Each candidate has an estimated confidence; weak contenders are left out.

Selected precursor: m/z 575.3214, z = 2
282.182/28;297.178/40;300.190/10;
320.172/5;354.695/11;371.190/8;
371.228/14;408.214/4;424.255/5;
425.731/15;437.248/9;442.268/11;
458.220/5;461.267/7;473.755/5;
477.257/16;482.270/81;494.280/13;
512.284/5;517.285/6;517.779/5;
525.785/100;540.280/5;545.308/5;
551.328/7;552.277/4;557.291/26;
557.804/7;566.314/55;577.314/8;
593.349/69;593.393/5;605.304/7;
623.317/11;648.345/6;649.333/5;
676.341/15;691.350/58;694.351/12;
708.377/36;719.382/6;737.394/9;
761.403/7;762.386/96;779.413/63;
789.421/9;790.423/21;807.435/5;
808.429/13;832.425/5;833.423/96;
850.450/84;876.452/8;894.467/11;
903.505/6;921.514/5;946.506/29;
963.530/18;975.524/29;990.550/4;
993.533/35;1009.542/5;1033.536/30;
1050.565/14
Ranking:
1. VSLAADVYRR - 0.99
Molecular formula: C50H84N16O15
Backbone bonds with an ion: 8 of 9
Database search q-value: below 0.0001
Order not shown by the fragments: Y8-R9
Peaks accounted for:
ion	m/z
b3-H2O+	282.182
b3+	300.190
internal YR	320.172
y5++	354.695
internal LAAD	371.190
b4+	371.228
b5-H2O+	424.255
y7++	425.731
b5+	442.268
y8-NH3++	473.755
y3-NH3+	477.257
y8++	482.270
y3+	494.280
y9++	525.785
b6+	557.291
precursor-H2O++	566.314
y4+	593.349
y5-NH3+	691.350
y5+	708.377
y6-H2O+	761.403
y6-NH3+	762.386
y6+	779.413
y7-NH3+	833.423
y7+	850.450
y8-NH3+	946.506
y8+	963.530
b9+	975.524
y9-NH3+	1033.536
y9+	1050.565

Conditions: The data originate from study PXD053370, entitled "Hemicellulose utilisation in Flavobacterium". Origin (species): Flavobacterium sp. F52. Sample details: strain: DSM2064 (UW101); material: whole cells; medium: minimal A medium with xyloglucan. Digestion of the proteins employed trypsin. The measurements were made on Orbitrap Fusion.